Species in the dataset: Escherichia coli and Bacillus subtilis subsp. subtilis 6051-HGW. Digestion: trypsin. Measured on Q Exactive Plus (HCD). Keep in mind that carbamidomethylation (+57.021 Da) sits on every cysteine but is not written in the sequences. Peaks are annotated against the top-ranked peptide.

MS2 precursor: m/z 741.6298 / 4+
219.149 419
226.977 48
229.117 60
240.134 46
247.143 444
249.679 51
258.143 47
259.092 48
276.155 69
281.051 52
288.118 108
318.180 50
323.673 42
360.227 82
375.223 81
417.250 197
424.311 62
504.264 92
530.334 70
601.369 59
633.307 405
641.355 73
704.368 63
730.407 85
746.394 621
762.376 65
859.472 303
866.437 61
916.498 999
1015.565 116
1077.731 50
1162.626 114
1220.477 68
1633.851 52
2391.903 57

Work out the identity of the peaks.
276.155 y2, 375.223 y3, 504.264 y4, 633.307 y5, 746.394 y6, 916.498 y8, 1015.565 y9, 1162.626 y10, 1633.851 y15, 247.143 b2, 360.227 b3, 417.250 b4, 530.334 b5, 601.369 b6, 730.407 b7, 258.143 y2-H2O, 219.149 a2, 229.117 int(DL), 259.092 int(EE), 288.118 int(TAD)

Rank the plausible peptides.
* FVIGLAEENQDNATADLFVGLIEEVEK (99%)